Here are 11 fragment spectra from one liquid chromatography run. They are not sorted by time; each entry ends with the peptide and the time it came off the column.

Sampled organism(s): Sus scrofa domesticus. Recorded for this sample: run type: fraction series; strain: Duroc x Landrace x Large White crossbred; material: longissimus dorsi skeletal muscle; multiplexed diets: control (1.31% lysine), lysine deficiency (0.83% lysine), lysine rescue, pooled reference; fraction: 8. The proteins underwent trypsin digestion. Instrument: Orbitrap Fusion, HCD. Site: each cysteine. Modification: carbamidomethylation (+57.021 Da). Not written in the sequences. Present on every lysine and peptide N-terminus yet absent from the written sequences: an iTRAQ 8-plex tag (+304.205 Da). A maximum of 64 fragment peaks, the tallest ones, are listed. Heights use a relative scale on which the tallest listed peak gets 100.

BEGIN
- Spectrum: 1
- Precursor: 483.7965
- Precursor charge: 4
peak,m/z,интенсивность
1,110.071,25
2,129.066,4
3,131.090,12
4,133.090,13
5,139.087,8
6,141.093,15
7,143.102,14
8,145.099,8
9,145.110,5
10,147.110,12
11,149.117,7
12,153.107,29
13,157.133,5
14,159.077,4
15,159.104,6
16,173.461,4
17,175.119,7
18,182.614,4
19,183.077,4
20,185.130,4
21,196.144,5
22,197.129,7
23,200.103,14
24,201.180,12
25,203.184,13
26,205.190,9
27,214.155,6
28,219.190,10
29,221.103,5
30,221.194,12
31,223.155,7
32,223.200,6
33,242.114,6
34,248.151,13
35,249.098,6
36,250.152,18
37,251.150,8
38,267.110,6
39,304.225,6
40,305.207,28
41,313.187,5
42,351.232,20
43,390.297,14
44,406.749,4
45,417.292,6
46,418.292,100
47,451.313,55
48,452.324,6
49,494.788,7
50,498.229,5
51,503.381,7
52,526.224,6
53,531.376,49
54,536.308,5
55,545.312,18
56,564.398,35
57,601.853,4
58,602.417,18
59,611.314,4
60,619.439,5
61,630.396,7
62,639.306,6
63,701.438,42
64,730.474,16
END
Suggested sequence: ILAQITGTEHLK [0.99]
Assigned peaks: 451.313: y1 | 564.398: y2 | 351.232: y3^2+ | 494.788: y6^2+ | 545.312: y7^2+ | 601.853: y8^2+ | 418.292: b1 | 531.376: b2 | 602.417: b3 | 730.474: b4 | 406.749: y4-H2O^2+ | 536.308: y7-H2O^2+ | 390.297: a1 | 503.381: a2 | 159.077: int(TG) | 200.103: int(AQ) | 223.155: int(HL-CO) | 249.098: int(EH-H2O) | 251.150: int(HL) | 267.110: int(EH) | 313.187: int(LAQ) | 110.071: imm H
Elution time: 56.5 minutes

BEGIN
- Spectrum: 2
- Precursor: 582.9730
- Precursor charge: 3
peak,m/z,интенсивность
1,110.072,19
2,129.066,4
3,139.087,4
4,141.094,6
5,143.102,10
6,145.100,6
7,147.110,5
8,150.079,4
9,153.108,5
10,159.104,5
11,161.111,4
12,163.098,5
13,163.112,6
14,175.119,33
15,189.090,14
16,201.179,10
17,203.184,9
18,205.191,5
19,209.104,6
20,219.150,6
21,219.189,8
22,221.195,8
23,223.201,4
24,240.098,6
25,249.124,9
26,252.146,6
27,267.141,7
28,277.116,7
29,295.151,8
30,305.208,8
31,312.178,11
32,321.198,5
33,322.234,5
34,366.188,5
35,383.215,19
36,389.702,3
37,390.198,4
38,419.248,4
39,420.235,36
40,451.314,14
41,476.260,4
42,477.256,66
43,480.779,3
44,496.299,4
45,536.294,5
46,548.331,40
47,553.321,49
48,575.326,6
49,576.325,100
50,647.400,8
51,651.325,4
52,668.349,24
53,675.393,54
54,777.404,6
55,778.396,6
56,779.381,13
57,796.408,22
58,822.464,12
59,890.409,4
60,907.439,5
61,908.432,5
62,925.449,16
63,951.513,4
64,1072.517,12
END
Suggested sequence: DGVVFEQDGLAHR [0.99]
Assigned peaks: 175.119: y1 | 312.178: y2 | 383.215: y3 | 496.299: y4 | 553.321: y5 | 668.349: y6 | 796.408: y7 | 925.449: y8 | 1072.517: y9 | 420.235: b1 | 477.256: b2 | 576.325: b3 | 675.393: b4 | 822.464: b5 | 951.513: b6 | 295.151: y2-NH3 | 366.188: y3-NH3 | 536.294: y5-NH3 | 651.325: y6-NH3 | 778.396: y7-H2O | 779.381: y7-NH3 | 389.702: y7-H2O^2+ | 390.198: y7-NH3^2+ | 907.439: y8-H2O | 908.432: y8-NH3 | 548.331: a3 | 647.400: a4 | 209.104: int(AH) | 249.124: int(FE-CO) | 277.116: int(FE) | 110.072: imm H
Elution time: 40.2 minutes

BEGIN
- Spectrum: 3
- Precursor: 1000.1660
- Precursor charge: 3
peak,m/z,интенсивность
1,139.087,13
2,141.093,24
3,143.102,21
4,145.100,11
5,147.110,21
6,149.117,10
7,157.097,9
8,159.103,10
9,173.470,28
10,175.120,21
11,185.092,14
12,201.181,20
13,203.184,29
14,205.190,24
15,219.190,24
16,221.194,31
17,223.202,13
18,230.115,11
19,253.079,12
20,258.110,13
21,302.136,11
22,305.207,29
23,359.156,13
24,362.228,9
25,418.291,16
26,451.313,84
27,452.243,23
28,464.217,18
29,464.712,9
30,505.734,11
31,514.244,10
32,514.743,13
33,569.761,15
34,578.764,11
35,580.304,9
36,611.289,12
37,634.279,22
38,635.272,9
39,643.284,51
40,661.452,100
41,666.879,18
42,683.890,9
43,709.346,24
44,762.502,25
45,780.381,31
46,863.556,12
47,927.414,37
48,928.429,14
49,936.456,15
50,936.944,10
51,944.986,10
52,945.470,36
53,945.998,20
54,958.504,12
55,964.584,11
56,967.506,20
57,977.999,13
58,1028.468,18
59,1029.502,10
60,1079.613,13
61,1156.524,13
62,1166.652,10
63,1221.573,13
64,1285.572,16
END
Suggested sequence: M[Oxidation]QEAM[Oxidation]TQEVSDVFSDTTTPIK [0.99]
Assigned peaks: 451.313: y1 | 661.452: y3 | 762.502: y4 | 863.556: y5 | 964.584: y6 | 1079.613: y7 | 1166.652: y8 | 452.243: b1 | 580.304: b2 | 709.346: b3 | 780.381: b4 | 927.414: b5 | 1028.468: b6 | 1156.524: b7 | 1285.572: b8 | 1221.573: b8-CH4SO | 359.156: int(TQE)
Elution time: 55.3 minutes

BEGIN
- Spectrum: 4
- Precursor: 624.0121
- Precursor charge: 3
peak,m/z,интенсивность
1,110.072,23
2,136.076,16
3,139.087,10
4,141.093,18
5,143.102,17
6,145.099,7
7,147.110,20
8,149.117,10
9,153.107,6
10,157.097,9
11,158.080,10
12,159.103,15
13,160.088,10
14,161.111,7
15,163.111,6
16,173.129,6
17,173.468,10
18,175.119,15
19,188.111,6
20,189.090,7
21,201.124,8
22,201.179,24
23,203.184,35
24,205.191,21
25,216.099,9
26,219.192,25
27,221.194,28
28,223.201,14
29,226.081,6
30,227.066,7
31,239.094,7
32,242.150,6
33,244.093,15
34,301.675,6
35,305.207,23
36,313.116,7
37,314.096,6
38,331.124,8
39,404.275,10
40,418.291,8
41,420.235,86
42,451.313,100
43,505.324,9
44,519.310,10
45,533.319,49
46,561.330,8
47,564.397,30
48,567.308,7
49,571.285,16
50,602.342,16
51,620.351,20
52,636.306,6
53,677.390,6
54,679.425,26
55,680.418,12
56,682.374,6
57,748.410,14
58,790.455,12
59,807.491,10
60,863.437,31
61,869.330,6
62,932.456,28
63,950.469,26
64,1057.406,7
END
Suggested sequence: DISQDSLQDIK [0.99]
Assigned peaks: 451.313: y1 | 564.397: y2 | 679.425: y3 | 807.491: y4 | 420.235: b1 | 533.319: b2 | 620.351: b3 | 748.410: b4 | 863.437: b5 | 950.469: b6 | 790.455: y4-NH3 | 602.342: b3-H2O | 932.456: b6-H2O | 505.324: a2 | 216.099: int(SQ) | 242.150: int(LQ) | 244.093: int(QD) | 331.124: int(SQD)
Elution time: 47.1 minutes

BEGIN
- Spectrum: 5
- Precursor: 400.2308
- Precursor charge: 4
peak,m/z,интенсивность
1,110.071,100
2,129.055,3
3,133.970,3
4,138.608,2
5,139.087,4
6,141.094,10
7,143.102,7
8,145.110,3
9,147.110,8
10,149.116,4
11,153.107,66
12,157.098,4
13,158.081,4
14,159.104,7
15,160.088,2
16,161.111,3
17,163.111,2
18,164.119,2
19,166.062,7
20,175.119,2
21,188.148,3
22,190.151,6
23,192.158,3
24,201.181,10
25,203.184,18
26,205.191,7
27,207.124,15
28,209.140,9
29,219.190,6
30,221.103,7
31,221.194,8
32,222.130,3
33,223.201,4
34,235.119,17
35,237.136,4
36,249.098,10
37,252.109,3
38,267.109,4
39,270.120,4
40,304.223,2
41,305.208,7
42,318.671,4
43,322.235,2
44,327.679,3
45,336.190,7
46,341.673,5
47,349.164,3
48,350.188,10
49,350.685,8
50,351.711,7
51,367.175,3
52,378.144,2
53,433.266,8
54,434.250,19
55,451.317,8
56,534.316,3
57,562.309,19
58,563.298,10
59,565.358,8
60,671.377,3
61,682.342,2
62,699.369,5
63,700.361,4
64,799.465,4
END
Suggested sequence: EEHVPHNK [0.90]
Assigned peaks: 451.317: y1 | 565.358: y2 | 351.711: y3^2+ | 799.465: y4 | 434.250: b1 | 563.298: b2 | 700.361: b3 | 350.685: b3^2+ | 682.342: b3-H2O | 341.673: b3-H2O^2+ | 110.071: imm H
Elution time: 11.6 minutes

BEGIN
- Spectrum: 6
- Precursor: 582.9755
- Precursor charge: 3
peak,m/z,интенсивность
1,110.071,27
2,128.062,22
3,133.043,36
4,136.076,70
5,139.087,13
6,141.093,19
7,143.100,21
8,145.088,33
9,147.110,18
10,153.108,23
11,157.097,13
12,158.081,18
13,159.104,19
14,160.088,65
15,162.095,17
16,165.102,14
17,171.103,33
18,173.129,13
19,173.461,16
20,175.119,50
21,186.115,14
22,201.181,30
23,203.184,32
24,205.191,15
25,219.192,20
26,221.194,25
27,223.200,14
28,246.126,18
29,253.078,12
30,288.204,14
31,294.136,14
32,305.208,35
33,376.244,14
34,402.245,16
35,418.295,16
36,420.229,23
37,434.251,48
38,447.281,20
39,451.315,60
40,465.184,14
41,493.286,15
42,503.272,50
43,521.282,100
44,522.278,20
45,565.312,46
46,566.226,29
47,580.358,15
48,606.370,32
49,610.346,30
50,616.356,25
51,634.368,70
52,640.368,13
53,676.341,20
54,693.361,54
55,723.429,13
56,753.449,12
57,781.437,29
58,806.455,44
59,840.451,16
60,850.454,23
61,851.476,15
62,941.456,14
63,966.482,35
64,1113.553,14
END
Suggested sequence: ESIFCIQYNIR [0.99]
Assigned peaks: 175.119: y1 | 288.204: y2 | 402.245: y3 | 565.312: y4 | 693.361: y5 | 806.455: y6 | 966.482: y7 | 1113.553: y8 | 434.251: b1 | 521.282: b2 | 634.368: b3 | 781.437: b4 | 941.456: b5 | 676.341: y5-NH3 | 503.272: b2-H2O | 616.356: b3-H2O | 493.286: a2 | 606.370: a3 | 753.449: a4 | 133.043: imm C(cam) | 136.076: imm Y
Elution time: 59.1 minutes

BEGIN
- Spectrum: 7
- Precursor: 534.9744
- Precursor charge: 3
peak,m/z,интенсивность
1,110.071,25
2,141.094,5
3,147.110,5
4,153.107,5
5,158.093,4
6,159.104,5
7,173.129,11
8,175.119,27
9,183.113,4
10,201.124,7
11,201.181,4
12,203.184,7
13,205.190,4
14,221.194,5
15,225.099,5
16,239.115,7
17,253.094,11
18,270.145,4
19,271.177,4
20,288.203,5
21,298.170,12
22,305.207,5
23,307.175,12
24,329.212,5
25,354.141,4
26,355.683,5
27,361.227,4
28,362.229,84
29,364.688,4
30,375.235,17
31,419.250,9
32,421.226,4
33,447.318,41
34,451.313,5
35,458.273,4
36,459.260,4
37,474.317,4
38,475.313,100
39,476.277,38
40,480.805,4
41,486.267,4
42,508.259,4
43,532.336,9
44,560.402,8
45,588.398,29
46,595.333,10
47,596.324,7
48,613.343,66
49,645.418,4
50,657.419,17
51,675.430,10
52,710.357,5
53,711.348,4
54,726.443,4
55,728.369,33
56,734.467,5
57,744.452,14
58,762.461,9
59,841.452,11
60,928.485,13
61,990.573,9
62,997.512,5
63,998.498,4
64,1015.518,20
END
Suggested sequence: GLLSSLDHTSIR [0.99]
Assigned peaks: 175.119: y1 | 288.203: y2 | 375.235: y3 | 476.277: y4 | 613.343: y5 | 307.175: y5^2+ | 728.369: y6 | 364.688: y6^2+ | 841.452: y7 | 421.226: y7^2+ | 928.485: y8 | 1015.518: y9 | 508.259: y9^2+ | 362.229: b1 | 475.313: b2 | 588.398: b3 | 675.430: b4 | 762.461: b5 | 990.573: b7 | 158.093: y1-NH3 | 271.177: y2-NH3 | 458.273: y4-H2O | 459.260: y4-NH3 | 595.333: y5-H2O | 596.324: y5-NH3 | 298.170: y5-H2O^2+ | 710.357: y6-H2O | 711.348: y6-NH3 | 355.683: y6-H2O^2+ | 997.512: y9-H2O | 998.498: y9-NH3 | 657.419: b4-H2O | 744.452: b5-H2O | 447.318: a2 | 560.402: a3 | 734.467: a5 | 173.129: int(LS-CO) | 183.113: int(LS-H2O) | 201.124: int(LS) | 225.099: int(DH-CO) | 239.115: int(HT) | 253.094: int(DH) | 354.141: int(DHT) | 110.071: imm H
Elution time: 48.7 minutes

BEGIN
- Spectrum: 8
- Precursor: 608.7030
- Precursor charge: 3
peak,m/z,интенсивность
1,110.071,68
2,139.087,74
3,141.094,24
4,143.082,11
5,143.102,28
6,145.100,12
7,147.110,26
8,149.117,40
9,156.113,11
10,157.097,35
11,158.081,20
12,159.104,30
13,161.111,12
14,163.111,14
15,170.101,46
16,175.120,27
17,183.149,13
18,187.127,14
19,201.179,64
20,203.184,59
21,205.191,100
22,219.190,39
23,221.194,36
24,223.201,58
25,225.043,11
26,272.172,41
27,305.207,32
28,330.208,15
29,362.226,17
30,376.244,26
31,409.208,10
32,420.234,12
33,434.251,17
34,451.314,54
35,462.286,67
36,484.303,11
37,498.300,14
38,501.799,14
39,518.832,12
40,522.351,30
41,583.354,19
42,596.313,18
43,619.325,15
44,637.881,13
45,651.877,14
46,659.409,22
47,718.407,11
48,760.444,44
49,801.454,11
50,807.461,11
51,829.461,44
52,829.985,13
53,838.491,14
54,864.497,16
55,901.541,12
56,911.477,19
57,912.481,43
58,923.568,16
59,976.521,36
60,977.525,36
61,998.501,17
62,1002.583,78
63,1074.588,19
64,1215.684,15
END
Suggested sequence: AKDIEHAK [0.99]
Assigned peaks: 451.314: y1 | 522.351: y2 | 659.409: y3 | 330.208: y3^2+ | 901.541: y5 | 376.244: b1 | 923.568: b3 | 462.286: b3^2+ | 518.832: b4^2+ | 583.354: b5^2+ | 651.877: b6^2+ | 110.071: imm H
Elution time: 20.8 minutes

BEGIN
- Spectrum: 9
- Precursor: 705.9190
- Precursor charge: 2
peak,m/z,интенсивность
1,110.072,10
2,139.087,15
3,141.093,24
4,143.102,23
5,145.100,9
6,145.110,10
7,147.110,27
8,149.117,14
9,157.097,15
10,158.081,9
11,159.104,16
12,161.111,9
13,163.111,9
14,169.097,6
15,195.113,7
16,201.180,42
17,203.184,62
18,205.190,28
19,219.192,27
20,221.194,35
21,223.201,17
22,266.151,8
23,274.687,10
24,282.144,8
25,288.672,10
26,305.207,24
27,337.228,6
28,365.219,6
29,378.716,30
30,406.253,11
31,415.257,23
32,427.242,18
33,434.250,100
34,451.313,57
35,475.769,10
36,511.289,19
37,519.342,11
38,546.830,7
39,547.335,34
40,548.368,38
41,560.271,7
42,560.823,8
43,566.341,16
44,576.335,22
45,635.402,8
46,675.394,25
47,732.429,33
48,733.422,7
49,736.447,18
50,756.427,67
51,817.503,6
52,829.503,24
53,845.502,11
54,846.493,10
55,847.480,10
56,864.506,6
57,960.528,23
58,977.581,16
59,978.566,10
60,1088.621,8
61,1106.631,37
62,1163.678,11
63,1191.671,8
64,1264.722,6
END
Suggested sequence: EIQGIDK [0.99]
Assigned peaks: 451.313: y1 | 566.341: y2 | 736.447: y4 | 864.506: y5 | 977.581: y6 | 434.250: b1 | 547.335: b2 | 675.394: b3 | 732.429: b4 | 845.502: b5 | 960.528: b6 | 846.493: y5-H2O | 847.480: y5-NH3 | 406.253: a1 | 519.342: a2 | 817.503: a5
Elution time: 35.0 minutes

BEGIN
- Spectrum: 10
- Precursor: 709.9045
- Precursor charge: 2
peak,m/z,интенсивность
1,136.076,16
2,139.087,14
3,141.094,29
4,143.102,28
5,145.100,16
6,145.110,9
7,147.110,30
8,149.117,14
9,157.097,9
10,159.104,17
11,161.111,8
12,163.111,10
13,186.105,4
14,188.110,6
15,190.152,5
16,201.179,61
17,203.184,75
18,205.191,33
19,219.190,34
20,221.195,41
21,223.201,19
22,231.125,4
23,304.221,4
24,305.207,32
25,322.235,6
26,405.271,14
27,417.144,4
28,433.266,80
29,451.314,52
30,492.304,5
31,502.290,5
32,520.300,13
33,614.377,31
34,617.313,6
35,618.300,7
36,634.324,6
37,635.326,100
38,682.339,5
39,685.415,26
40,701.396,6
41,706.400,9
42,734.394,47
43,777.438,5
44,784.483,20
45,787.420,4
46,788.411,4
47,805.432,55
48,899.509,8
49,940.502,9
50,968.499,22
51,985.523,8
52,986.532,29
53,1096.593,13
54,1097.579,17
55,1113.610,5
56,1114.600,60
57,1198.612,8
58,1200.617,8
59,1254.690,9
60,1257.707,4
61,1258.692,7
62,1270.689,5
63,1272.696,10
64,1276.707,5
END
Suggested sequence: QSDVAYK [0.99]
Assigned peaks: 451.314: y1 | 614.377: y2 | 685.415: y3 | 784.483: y4 | 899.509: y5 | 986.532: y6 | 433.266: b1 | 520.300: b2 | 635.326: b3 | 734.394: b4 | 805.432: b5 | 968.499: b6 | 502.290: b2-H2O | 617.313: b3-H2O | 618.300: b3-NH3 | 787.420: b5-H2O | 788.411: b5-NH3 | 405.271: a1 | 492.304: a2 | 706.400: a4 | 777.438: a5 | 940.502: a6 | 701.396: p-NH3^2+ | 136.076: imm Y
Elution time: 25.5 minutes

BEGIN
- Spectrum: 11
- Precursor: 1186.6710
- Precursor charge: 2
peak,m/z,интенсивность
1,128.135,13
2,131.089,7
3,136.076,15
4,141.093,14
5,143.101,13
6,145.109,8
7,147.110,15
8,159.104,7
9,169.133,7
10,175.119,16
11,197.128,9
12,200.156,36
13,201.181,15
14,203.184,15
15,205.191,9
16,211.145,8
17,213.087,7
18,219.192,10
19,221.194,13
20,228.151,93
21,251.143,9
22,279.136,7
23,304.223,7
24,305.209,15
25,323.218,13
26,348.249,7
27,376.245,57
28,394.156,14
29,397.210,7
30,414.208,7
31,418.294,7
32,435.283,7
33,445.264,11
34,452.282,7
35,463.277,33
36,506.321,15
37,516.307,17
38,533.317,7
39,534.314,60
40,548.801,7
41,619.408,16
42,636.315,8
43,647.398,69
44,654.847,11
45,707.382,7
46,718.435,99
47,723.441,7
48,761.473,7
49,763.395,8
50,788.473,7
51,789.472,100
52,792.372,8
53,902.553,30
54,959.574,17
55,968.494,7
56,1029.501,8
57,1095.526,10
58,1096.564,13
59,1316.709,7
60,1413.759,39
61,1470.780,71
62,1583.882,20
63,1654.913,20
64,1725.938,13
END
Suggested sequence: ASALAAIGPPTELLTSEVTAR [0.99]
Assigned peaks: 175.119: y1 | 763.395: y7 | 1316.709: y12 | 1413.759: y13 | 707.382: y13^2+ | 1470.780: y14 | 1583.882: y15 | 1654.913: y16 | 1725.938: y17 | 376.245: b1 | 463.277: b2 | 534.314: b3 | 647.398: b4 | 718.435: b5 | 789.472: b6 | 902.553: b7 | 959.574: b8 | 445.264: b2-H2O | 516.307: b3-H2O | 348.249: a1 | 435.283: a2 | 506.321: a3 | 619.408: a4
Elution time: 66.0 minutes